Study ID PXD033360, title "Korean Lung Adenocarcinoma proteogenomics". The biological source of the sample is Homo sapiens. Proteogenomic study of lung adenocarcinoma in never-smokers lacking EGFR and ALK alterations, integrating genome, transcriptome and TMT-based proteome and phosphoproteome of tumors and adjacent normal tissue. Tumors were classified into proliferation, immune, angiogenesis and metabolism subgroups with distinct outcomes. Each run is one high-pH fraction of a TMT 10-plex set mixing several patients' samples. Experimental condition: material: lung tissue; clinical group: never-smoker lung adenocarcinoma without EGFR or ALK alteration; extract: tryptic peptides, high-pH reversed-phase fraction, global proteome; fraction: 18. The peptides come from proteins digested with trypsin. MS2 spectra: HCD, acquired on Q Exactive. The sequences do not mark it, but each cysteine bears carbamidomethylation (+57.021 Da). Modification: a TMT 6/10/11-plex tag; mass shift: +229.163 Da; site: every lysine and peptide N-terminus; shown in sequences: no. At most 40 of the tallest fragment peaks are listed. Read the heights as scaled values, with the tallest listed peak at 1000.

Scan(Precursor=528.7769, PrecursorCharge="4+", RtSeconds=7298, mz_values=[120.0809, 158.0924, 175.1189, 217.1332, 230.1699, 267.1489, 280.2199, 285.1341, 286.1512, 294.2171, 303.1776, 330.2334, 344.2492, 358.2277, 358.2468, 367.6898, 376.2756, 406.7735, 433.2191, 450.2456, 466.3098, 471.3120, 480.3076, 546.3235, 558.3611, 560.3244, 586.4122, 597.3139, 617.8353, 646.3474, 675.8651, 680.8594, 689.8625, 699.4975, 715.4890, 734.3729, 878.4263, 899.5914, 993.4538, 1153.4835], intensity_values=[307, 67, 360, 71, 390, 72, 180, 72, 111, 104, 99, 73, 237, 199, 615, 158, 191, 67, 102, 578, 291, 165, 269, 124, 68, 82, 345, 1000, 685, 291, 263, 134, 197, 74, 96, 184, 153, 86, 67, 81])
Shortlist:
* KQPFCDGSHFFQR (very high)
Mods: only the fixed ones; Molecular formula: C90[13C]8H144N24[15N]2O24S; Error: +0.4 ppm; Share of listed intensity explained: 72%; Cleavages seen: 12 of 12; Protein match: CDGSH iron-sulfur domain-containing protein 3, mitochondrial (CISD3, P0C7P0)
Ions assigned: imm(F) at 120.0809, y1-17 at 158.0924, y1 at 175.1189, whole tag at 230.1699, internal HF at 285.1341, y2-17 at 286.1512, b1^2 at 294.2171, y2 at 303.1776, b2^2 at 358.2468, y5^2 at 367.6898, b3^2 at 406.7735, y3-17 at 433.2191, y3 at 450.2456, b4^2 at 480.3076, b5^2 at 560.3244, y4 at 597.3139, b6^2 at 617.8353, b7^2 at 646.3474, b8-18^2 at 680.8594, b8^2 at 689.8625, b2 at 715.4890, y5 at 734.3729, y7 at 878.4263, y8 at 993.4538, y9 at 1153.4835